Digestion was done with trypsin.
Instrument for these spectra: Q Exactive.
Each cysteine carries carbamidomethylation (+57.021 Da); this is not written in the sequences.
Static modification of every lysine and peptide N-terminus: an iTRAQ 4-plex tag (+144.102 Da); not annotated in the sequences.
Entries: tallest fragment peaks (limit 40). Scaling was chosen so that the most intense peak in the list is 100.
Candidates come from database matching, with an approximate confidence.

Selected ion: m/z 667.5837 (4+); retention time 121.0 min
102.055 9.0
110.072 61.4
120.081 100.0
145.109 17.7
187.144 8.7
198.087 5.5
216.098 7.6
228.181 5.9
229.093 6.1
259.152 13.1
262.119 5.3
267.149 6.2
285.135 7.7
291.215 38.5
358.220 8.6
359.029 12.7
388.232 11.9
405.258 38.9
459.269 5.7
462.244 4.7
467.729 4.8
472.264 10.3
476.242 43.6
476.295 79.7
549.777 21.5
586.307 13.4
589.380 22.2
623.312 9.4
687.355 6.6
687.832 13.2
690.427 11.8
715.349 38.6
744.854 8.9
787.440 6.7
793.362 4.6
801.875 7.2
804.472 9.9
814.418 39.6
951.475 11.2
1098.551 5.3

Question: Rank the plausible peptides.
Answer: NVNNEVHFFENNNFNTIANK, 0.99

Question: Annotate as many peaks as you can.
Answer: imm F = 120.08, y3 = 476.30, imm H = 110.07, b7^2 = 476.24, b6 = 814.42, y2 = 405.26, b5 = 715.35, y1 = 291.22, y4 = 589.38, b8^2 = 549.78, cleaved tag = 145.11, b4 = 586.31, b10^2 = 687.83, b1 = 259.15, y2-NH3 = 388.23, y5 = 690.43, b7 = 951.48, b3 = 472.26, y6 = 804.47, b9^2 = 623.31, imm E = 102.06, b11^2 = 744.85, b2 = 358.22, internal HF = 285.14, internal NT = 216.10, b12^2 = 801.88, y6-NH3 = 787.44, a5 = 687.36, internal NN = 229.09, y3-NH3 = 459.27, internal NT-H2O = 198.09, b8 = 1098.55, internal NF = 262.12, b7-NH3^2 = 467.73, b12-NH3^2 = 793.36

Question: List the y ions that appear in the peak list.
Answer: y1, y2, y3, y4, y5 and y6.

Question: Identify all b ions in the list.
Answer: b1, b2, b3, b4, b5, b6, b7, b8, b9, b10, b11 and b12.